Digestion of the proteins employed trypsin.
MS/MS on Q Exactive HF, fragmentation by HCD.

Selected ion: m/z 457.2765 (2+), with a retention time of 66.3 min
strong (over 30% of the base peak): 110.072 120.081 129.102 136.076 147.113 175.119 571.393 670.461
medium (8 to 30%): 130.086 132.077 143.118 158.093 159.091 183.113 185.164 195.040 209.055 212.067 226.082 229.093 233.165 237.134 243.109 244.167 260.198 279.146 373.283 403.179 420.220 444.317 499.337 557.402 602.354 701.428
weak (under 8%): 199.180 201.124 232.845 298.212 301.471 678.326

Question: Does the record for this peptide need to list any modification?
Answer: None to report.

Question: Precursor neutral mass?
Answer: From (m/z − 1.00728) × 2 we get 912.538 Da.

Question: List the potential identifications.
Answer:
* NNQLALIK, 0.99

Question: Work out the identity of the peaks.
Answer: y1-H2O 129.102 | y1-NH3 130.086 | y1 147.113 | b2-NH3 212.067 | b2 229.093 | y2 260.198 | y3 373.283 | y4 444.317 | y5 557.402

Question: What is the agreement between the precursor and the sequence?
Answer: The deviation from the calculated m/z of 457.2769 is -0.9 ppm.

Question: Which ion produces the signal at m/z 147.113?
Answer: Ion: y1. m/z: 147.113. Corresponds to the last residue (K), charge 1+.

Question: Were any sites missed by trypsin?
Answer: It has none.